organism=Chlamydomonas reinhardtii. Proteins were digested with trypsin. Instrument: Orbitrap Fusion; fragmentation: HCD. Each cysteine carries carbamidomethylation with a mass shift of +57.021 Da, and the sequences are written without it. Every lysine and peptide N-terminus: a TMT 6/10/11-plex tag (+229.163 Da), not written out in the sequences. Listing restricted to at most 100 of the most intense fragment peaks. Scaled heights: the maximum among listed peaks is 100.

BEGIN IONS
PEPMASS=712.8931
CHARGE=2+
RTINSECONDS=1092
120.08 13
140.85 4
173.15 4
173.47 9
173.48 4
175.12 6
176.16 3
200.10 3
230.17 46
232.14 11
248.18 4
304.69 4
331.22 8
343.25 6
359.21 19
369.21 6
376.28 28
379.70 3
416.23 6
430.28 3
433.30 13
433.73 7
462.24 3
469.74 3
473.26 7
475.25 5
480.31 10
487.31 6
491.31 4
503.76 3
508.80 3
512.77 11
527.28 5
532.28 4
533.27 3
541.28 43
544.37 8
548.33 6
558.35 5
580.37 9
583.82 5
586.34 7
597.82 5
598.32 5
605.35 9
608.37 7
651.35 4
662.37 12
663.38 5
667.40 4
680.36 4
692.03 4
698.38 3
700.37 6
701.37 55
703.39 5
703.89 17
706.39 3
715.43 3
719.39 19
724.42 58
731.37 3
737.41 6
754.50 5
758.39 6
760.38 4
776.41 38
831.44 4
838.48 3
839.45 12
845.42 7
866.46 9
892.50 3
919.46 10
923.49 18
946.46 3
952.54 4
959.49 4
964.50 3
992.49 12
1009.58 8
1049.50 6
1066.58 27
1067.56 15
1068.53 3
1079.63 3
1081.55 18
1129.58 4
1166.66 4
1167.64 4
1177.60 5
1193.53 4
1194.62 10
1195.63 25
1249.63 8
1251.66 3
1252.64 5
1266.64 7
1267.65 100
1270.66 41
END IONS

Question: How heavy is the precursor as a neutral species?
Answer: 1423.772 Da; that is (m/z − 1.00728) times 2.

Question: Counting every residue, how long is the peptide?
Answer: Number of residues: 10.

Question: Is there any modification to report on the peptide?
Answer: Yes. Reportable: deamidation on N5.

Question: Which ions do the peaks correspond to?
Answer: {"120.08": "immonium F", "230.17": "intact tag", "331.22": "a1", "359.21": "b1", "376.28": "y1", "416.23": "b2", "433.30": "y2", "473.26": "b3", "558.35": "a4", "580.37": "y3", "586.34": "b4", "667.40": "y4", "701.37": "b5", "703.89": "precursor-H2O++", "724.42": "y5", "758.39": "b6", "839.45": "y6", "845.42": "b7", "952.54": "y7", "964.50": "a8", "992.49": "b8", "1049.50": "b9", "1066.58": "y9"}

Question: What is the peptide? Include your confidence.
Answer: EGGLN(deam)GSFGK, probability 0.99